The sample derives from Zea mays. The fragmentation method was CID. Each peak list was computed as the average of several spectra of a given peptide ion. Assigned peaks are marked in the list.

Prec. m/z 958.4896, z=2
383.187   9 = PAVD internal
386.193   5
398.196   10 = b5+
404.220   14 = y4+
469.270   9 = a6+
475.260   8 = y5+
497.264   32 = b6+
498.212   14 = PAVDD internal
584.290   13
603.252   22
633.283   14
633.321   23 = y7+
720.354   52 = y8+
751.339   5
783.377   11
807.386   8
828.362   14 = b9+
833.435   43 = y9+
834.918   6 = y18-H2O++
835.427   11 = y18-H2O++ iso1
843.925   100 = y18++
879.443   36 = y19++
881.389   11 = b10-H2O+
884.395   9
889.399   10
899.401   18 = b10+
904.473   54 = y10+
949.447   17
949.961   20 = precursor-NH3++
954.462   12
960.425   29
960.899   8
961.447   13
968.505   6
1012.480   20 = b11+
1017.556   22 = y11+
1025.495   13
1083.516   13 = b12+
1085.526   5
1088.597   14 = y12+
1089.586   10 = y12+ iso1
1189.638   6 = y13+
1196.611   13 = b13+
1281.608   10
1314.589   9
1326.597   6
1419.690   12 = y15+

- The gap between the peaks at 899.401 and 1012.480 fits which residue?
  Here the gap is 113.079, a match for leucine or isoleucine (L/I) with its residue mass of 113.084.

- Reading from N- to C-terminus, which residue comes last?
  The residue is arginine (R).

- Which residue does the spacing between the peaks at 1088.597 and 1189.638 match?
  The interval measures 101.041 and matches threonine (T), residue mass 101.048.

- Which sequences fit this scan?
  SAAPAVDDTALALSSAASAAR
Estimated confidence: secure, 99%

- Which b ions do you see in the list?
  b5, b6, b9, b10, b11, b12 and b13.